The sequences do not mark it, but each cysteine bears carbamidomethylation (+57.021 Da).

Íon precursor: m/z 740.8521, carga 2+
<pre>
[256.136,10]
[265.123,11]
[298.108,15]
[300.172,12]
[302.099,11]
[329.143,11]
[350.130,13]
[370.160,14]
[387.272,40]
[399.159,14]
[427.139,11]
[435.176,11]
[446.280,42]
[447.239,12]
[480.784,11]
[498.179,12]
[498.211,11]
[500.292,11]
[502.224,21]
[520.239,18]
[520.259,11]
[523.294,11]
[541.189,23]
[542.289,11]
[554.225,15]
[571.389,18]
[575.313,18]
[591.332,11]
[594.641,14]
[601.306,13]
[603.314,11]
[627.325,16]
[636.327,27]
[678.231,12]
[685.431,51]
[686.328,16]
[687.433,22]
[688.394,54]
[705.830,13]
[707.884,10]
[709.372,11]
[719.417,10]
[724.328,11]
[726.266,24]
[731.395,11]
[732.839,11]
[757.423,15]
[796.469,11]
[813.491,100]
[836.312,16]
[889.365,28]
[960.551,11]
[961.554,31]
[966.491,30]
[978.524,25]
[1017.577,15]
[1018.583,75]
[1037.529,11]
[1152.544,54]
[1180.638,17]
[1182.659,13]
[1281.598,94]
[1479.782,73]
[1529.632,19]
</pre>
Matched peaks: 446.280 = y3 | 575.313 = y4 | 688.394 = y5 | 966.491 = y7 | 1037.529 = y8 | 1152.544 = y9 | 1281.598 = y10 | 329.143 = b3 | 427.139 = b4-NH3 | 498.179 = b5-NH3 | 889.365 = b8-NH3 | 302.099 = internal DAD
Top hit: AQEDADYIEWLK (very strong)
Chemical formula: C67H97N15O23
Bond coverage: 7 of 11
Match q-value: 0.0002
Precursor neutral mass: 1479.690 Da
Likely also present: LGEYGFQNALIVR/2 at m/z 740.40, with 387.272 = y3 | 520.239 = b5 | 571.389 = y5 | 685.431 = y6 | 813.491 = y7 | 1017.577 = y9 | 1180.638 = y10

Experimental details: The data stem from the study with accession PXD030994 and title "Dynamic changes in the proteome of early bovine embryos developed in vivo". The sample under study is from Bos taurus. Proteins were proteolysed with trypsin. Instrument: timsTOF Pro.